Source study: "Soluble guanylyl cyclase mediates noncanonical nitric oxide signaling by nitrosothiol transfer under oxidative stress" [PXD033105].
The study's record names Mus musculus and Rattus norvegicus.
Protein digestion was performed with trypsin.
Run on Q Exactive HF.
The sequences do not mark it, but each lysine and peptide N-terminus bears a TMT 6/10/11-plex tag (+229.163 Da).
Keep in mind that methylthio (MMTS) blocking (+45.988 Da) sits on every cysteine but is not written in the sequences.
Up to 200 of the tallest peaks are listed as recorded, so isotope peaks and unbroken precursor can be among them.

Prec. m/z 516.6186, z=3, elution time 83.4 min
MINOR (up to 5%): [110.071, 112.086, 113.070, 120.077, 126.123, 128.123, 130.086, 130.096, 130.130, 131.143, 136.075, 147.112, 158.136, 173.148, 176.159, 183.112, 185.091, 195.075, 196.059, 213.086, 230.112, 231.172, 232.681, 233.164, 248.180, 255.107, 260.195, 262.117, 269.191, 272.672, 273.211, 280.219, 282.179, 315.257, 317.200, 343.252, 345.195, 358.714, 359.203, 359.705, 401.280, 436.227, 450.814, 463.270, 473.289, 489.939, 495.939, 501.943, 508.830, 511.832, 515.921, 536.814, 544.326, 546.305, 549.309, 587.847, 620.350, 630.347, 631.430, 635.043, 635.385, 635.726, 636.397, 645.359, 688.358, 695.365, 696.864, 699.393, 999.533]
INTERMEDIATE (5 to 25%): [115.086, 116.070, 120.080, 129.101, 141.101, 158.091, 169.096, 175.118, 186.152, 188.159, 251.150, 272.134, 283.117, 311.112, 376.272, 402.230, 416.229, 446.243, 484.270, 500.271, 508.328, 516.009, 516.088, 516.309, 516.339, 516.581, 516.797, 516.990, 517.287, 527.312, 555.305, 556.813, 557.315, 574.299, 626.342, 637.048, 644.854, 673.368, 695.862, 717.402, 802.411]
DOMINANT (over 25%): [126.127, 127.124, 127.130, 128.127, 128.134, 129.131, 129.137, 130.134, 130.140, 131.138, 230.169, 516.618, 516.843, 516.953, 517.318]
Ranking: {"DRAATSPALFNR": "99%"}
Modified residues: only the fixed ones | Molecular formula: C64[13C]4H111N20[15N]O20 | Precursor error: -5.1 ppm | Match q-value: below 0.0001
Annotation: 516.618 -> precursor+++, 516.953 -> precursor+++ 13C, 230.169 -> intact tag, 130.140 -> tag reporter, 126.127 -> tag reporter, 127.124 -> tag reporter, 127.130 -> tag reporter, 130.134 -> tag reporter, 128.134 -> tag reporter, 131.138 -> tag reporter, 129.137 -> tag reporter, 128.127 -> tag reporter, 129.131 -> tag reporter, 120.080 -> imm F, 175.118 -> y(1)+, 717.402 -> y(6)+, 517.287 -> precursor+++ 13C2, 416.229 -> b(6)++, 500.271 -> b(8)++, 556.813 -> b(9)++, 555.305 -> b(3)-NH3+, 484.270 -> b(2)-NH3+, 158.091 -> y(1)-NH3+, 251.150 -> b(2)++, 626.342 -> b(4)-NH3+, 272.134 -> y(2)-NH3+, 557.315 -> b(9)++ 13C, 345.195 -> b(1)+, 112.086 -> imm R-NH3, 549.309 -> y(4)+, 630.347 -> b(10)++, 620.350 -> y(5)+, 126.123 -> tag reporter, 999.533 -> b(8)+, 130.130 -> tag reporter, 131.143 -> tag reporter, 282.179 -> int. PAL, 359.203 -> y(6)++, 436.227 -> y(3)+, 128.123 -> tag reporter, 359.705 -> y(6)++ 13C, 317.200 -> a(1)+, 231.172 -> intact tag 13C